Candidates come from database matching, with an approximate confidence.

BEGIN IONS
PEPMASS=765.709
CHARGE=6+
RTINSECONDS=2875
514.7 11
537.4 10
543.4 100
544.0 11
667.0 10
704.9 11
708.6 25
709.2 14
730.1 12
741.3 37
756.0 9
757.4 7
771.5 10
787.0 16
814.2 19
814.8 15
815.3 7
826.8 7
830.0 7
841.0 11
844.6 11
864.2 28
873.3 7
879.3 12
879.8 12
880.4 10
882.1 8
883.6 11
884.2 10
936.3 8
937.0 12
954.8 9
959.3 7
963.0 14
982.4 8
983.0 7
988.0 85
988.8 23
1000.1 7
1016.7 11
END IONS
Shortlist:
1. IFVGLCQVGAWGCFDEFNRLEERM(+15.99)LSAVSQQVQCIQEALR | 60%
2. MASPSPPPESKGLLTFEDVAVFFTQEEWDYLDPAQRSLYK | 5%
3. anything else | 35%
More than one sequence is compatible with the scan.
Ions assigned under the best match: y14(2+) at 787.0 | b14(2+) at 741.3

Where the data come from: The sample comes from Homo sapiens. Proteins were proteolysed with trypsin. Mass spectrometer used: LTQ Orbitrap Velos. Expect fragment mass errors of up to 0.5 m/z.